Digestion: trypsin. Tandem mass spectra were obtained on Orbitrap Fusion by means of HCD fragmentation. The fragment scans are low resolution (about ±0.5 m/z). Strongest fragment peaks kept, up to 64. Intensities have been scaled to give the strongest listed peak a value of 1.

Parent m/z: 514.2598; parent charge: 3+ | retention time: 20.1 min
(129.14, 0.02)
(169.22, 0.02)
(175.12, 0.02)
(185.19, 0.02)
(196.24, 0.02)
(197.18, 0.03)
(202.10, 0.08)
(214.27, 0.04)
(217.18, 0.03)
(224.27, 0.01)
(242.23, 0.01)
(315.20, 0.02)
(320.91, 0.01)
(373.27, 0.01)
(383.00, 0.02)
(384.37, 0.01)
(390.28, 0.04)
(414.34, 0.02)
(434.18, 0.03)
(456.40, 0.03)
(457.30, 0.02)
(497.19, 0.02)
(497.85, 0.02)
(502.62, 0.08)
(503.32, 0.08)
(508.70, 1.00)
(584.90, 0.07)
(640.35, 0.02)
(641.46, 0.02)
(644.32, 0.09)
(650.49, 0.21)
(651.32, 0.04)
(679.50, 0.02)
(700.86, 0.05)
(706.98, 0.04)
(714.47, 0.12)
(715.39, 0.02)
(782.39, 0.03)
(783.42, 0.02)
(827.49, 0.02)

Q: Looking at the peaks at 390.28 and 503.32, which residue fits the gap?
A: gap=113.04; residue=leucine or isoleucine (L/I); residue mass=113.08

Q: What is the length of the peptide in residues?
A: 12 residues.

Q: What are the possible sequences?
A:
* QLMQERDHLSQR	0.99

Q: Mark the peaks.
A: [(508.70, "parent-H2O+++"), (650.49, "y10++"), (503.32, "y4"), (584.90, "y9++"), (390.28, "y3"), (706.98, "y11++"), (214.27, "a2"), (641.46, "y10-H2O++")]